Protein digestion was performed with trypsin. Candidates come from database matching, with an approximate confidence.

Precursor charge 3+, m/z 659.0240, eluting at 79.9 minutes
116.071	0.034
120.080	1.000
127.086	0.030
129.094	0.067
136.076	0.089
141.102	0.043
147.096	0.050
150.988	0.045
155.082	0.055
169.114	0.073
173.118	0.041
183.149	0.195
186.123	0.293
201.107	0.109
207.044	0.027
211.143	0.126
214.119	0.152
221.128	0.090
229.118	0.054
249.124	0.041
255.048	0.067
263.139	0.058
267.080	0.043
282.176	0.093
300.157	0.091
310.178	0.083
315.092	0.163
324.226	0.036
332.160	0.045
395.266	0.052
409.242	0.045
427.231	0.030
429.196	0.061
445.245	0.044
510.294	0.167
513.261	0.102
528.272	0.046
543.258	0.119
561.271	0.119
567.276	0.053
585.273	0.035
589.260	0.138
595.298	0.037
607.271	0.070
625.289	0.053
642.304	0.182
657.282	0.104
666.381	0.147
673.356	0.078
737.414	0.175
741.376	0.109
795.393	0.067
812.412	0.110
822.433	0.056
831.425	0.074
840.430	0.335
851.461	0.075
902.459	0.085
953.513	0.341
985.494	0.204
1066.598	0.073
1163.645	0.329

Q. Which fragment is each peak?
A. y2 at 310.178; y3 at 409.242; y4 at 510.294; y6 at 666.381; y7 at 737.414; y8 at 840.430; y9 at 953.513; y10 at 1066.598; y11 at 1163.645; b2 at 214.119; b5 at 513.261; b6 at 642.304; b7 at 741.376; b8 at 812.412; y8-H2O at 822.433; b6-NH3 at 625.289; b8-NH3 at 795.393; a2 at 186.123; PI-CO internal at 183.149; PI internal at 211.143; DL internal at 229.118; VY internal at 263.139; DLA internal at 300.157; PIL internal at 324.226; APIL internal at 395.266; DLAE internal at 429.196; Y immonium at 136.076

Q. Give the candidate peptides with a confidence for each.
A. NVDLAEVAPILCAGVTVYK, 0.99

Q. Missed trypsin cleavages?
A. No missed cleavages.